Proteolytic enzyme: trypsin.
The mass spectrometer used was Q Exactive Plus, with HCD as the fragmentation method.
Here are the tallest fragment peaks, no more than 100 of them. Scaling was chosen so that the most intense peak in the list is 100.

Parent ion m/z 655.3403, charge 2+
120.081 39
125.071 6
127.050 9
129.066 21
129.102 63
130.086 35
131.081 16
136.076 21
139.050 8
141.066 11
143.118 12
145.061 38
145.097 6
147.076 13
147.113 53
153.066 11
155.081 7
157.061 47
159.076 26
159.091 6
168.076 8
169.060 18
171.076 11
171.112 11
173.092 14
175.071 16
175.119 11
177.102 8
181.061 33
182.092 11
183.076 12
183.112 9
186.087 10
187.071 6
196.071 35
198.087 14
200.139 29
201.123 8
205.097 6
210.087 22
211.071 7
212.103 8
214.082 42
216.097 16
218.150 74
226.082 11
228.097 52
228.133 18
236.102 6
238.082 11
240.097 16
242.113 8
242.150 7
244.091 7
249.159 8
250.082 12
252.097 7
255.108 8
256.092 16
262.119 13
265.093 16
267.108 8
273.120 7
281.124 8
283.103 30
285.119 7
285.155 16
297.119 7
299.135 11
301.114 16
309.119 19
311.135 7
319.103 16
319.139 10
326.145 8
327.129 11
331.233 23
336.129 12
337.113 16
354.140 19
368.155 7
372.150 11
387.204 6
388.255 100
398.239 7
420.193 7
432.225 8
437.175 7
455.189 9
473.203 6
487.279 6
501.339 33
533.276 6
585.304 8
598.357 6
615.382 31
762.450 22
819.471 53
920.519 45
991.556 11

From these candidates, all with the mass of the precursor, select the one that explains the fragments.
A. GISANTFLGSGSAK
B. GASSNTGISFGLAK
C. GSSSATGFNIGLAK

Answer: C
Number of matched b and y ions: 3 for A, 6 for B and 11 for C.

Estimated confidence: secure
Explained peaks: imm(F) at 120.08, b2-H2O at 127.05, y1-H2O at 129.10, y1-NH3 at 130.09, b2 at 145.06, y1 at 147.11, y2-H2O at 200.14, y2-NH3 at 201.12, b3-H2O at 214.08, y2 at 218.15, internal GLA at 242.15, internal NIG at 285.16, b4-H2O at 301.11, internal GFN at 319.14, y3 at 331.23, b5-H2O at 372.15, y4 at 388.26, internal NIGL at 398.24, internal GFNI at 432.23, b6-H2O at 473.20, y10-H2O++ at 487.28, y5 at 501.34, y6-NH3 at 598.36, y6 at 615.38, y7 at 762.45, y8 at 819.47, y9 at 920.52, y10 at 991.56